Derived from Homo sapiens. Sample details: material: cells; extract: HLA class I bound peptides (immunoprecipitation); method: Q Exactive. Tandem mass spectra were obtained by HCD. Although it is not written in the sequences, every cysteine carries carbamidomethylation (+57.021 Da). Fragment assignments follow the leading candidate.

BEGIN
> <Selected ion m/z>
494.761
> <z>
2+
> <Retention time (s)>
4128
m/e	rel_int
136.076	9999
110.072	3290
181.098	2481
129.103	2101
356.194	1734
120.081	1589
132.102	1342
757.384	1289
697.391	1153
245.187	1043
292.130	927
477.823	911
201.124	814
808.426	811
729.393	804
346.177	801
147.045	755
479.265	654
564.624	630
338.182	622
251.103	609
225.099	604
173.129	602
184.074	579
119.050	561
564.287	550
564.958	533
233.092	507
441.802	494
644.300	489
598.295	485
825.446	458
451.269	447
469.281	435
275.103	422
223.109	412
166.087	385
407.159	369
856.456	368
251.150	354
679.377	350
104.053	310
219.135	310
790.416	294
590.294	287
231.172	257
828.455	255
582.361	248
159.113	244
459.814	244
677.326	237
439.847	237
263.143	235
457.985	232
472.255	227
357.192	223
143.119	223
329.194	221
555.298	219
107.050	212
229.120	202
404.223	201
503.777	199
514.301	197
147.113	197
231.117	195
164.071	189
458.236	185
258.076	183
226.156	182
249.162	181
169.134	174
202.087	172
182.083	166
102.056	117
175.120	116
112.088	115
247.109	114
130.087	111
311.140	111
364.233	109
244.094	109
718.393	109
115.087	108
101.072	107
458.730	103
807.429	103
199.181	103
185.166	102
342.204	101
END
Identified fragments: [(101.072, "immonium Q"), (110.072, "immonium H"), (132.102, "y1"), (136.076, "immonium Y"), (201.124, "y2-H2O"), (219.135, "y2"), (225.099, "int. HS"), (229.120, "int. DI"), (244.094, "int. QD"), (251.150, "int. IH"), (275.103, "b2-NH3"), (292.130, "b2"), (338.182, "y3-H2O"), (342.204, "int. DII"), (356.194, "y3"), (364.233, "int. IIH"), (404.223, "y7-H2O^2"), (407.159, "b3"), (451.269, "y4-H2O"), (469.281, "y4"), (479.265, "int. DIIH"), (582.361, "y5"), (679.377, "y6-H2O"), (697.391, "y6"), (808.426, "y7-NH3"), (825.446, "y7")]
Possible peptides:
1. YQDIIHSI, 0.99
Mods: none
Calculated mass: 987.5025 Da
Share of listed intensity explained: 50%
Organism: Homo sapiens
Neutral mass: 987.507 Da